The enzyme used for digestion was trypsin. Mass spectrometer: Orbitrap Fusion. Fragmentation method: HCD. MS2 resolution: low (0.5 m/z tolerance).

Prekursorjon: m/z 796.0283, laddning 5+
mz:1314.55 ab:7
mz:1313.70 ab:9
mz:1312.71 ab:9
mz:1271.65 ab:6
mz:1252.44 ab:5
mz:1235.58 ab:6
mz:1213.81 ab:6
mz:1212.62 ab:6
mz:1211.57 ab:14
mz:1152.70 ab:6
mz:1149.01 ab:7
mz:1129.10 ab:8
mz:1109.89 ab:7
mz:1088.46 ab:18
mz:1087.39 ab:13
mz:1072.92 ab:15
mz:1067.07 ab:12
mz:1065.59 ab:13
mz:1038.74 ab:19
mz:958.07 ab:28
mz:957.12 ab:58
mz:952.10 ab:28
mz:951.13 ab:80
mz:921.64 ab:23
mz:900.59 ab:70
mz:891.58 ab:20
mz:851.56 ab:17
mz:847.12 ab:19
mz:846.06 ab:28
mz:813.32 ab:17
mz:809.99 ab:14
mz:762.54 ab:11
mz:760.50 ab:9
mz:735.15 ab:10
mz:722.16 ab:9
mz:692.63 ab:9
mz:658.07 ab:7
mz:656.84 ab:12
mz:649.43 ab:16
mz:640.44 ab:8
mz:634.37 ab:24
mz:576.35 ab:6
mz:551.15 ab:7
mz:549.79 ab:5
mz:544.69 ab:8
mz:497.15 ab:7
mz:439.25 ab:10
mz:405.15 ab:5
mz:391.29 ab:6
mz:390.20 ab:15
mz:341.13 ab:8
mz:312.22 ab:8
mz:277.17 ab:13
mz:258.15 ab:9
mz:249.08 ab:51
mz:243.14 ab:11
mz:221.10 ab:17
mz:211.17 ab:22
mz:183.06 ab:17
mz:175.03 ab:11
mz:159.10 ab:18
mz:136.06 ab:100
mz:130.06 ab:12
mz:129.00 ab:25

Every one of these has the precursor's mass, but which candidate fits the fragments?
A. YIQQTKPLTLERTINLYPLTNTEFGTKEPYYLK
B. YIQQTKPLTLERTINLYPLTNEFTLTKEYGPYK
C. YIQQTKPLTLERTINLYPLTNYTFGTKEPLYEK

Option: C; peptide: YIQQTKPLTLERTINLYPLTNYTFGTKEPLYEK.

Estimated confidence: 0.99
Peak labels: 136.06 -> imm(Y), 249.08 -> a2, 258.15 -> y2-18, 277.17 -> b2, 405.15 -> b3, 439.25 -> y3, 634.37 -> b5, 649.43 -> y5, 656.84 -> y11^2+, 760.50 -> y6-18, 762.54 -> b6, 846.06 -> y14^2+, 900.59 -> b15^2+, 951.13 -> y16^2+, 957.12 -> b16^2+, 1038.74 -> b17^2+, 1087.39 -> b18^2+, 1149.01 -> y29^3+, 1211.57 -> y10, 1212.62 -> y10 isotope, 1312.71 -> y11, 1313.70 -> y11 isotope